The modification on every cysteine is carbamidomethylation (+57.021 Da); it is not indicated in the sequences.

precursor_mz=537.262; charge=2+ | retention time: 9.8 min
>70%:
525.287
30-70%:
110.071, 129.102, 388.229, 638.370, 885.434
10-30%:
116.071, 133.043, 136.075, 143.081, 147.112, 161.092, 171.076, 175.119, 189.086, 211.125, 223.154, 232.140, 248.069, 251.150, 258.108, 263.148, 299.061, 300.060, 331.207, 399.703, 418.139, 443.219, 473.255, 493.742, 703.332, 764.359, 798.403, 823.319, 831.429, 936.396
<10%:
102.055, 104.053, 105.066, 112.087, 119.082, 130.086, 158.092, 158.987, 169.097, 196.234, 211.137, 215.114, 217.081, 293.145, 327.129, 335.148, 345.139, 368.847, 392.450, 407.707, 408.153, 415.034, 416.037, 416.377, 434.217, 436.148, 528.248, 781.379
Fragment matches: 110.07: immonium H, 112.09: immonium R-17, 133.04: immonium C(cam), 158.09: y_1-17, 161.09: a_2, 171.08: b_2-18, 175.12: y_1, 189.09: b_2, 215.11: y_2-17, 223.15: IH-28 internal, 232.14: y_2, 248.07: SC internal, 251.15: IH internal, 258.11: b_3-18, 263.15: y_5^2+, 331.21: y_3, 388.23: y_4, 399.70: y_7^2+, 408.15: a_4, 418.14: b_4-18, 434.22: y_8-18^2+, 436.15: b_4, 443.22: y_8^2+, 493.74: y_9^2+, 525.29: y_5, 638.37: y_6, 781.38: y_7-17, 798.40: y_7, 885.43: y_8
Interpretation: STSCIHGVGR
Reliability: very strong, 99%
Also possible: nothing close
PTMs: only the fixed ones
Elemental formula: C42H72N16O15S
Theoretical neutral mass: 1072.5084 Da
Backbone bonds with an ion: 9 of 9
Measured neutral mass: 1072.509 Da
Order not fixed by the main ion series: none

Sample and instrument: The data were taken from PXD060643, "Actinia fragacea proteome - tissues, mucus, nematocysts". The sample analysed here came from Actinia fragacea. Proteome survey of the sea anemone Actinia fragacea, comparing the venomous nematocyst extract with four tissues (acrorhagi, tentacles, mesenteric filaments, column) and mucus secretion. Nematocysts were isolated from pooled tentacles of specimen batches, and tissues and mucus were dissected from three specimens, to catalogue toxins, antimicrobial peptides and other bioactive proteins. Experimental condition: material: nematocysts; extract: SDT buffer protein extract, trypsin digest. Protease: trypsin. Note that the instrument was Q Exactive HF.